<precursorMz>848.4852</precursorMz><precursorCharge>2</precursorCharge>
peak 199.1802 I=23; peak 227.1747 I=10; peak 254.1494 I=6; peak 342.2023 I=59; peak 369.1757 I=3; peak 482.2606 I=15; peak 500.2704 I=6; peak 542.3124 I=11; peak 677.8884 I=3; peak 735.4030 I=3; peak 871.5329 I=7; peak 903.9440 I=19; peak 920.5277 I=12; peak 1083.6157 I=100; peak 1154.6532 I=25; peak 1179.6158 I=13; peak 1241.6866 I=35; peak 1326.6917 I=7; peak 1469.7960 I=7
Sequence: LLDLSAPDIIVRNEK
Estimated confidence: 90%
Chemical formula: C75H130N20O24
Precursor error: -0.5 ppm
Explained intensity: 75%
Protein: DNA-directed RNA polymerase subunit beta' (rpoC, Q88QP1)
Position in protein: 282-296
Measured neutral mass: 1694.956 Da
Order not shown by the fragments: P7-D8, I9-K15
Labelled peaks:
ion	m/z
a2	199.1802
b2	227.1747
b3	342.2023
y12^2+	677.8884
y13^2+	735.4030
y7	871.5329
y9	1083.6157
y10	1154.6532
y11	1241.6866
y13	1469.7960

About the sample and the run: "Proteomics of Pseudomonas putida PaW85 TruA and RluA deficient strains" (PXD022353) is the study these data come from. The sample material stems from Pseudomonas putida KT2440. The protein sample was treated with trypsin for digestion. Recorded on LTQ Orbitrap XL.